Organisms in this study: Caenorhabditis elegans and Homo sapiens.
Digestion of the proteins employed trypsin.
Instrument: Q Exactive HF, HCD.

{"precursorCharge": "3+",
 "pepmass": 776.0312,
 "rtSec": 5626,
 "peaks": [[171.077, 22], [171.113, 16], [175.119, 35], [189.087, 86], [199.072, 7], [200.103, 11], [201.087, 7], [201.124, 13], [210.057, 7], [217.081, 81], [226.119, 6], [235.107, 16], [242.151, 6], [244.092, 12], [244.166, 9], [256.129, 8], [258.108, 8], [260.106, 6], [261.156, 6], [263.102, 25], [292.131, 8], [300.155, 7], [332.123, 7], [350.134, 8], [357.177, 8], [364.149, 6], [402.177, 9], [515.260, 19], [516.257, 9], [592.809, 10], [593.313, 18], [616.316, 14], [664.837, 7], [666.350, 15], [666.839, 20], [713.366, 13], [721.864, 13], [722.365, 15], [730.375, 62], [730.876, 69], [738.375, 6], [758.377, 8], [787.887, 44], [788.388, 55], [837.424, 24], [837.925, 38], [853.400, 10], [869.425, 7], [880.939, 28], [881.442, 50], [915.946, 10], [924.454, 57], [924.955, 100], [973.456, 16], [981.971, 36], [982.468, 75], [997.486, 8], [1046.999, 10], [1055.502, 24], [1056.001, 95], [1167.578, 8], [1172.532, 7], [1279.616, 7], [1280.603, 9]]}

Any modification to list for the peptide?
No, none to report.

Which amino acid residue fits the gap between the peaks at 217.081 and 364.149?
The interval measures 147.068 and matches phenylalanine (F), residue mass 147.068.

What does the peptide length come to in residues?
It contains 20 residues.

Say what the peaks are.
171.113 [internal GI] | 175.119 [y1] | 189.087 [a2] | 199.072 [b2-18] | 217.081 [b2] | 235.107 [internal FD-28] | 242.151 [internal IQ] | 244.092 [internal DQ] | 263.102 [internal FD] | 332.123 [internal FDS-18] | 350.134 [internal FDS] | 364.149 [b3] | 515.260 [y4] | 592.809 [y10(2+)] | 666.350 [y11(2+)] | 721.864 [y12-17(2+)] | 722.365 [y12-17(2+) iso1] | 730.375 [y12(2+)] | 730.876 [y12(2+) iso1] | 787.887 [y13(2+)] | 788.388 [y13(2+) iso1] | 837.424 [y14(2+)] | 837.925 [y14(2+) iso1] | 869.425 [y7-17] | 880.939 [y15(2+)] | 881.442 [y15(2+) iso1] | 915.946 [y16-17(2+)] | 924.454 [y16(2+)] | 924.955 [y16(2+) iso1] | 973.456 [y17-17(2+)] | 981.971 [y17(2+)] | 982.468 [y17(2+) iso1] | 997.486 [y8-17] | 1046.999 [y18-17(2+)] | 1055.502 [y18(2+)] | 1167.578 [y10-17]

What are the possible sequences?
1. SEFDSSVDQFGIQTNRPNER 99%

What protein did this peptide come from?
Protein containing ALS2cr12 (ALS2CR12) signature (pals-37, B6EU63, Caenorhabditis elegans), residues 125 to 144.

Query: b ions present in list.
b2 and b3.

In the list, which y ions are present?
y1, y4, y10, y11, y12, y13, y14, y15, y16, y17 and y18.

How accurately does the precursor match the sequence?
Since the calculated m/z is 776.0280, the error works out to +4.1 ppm.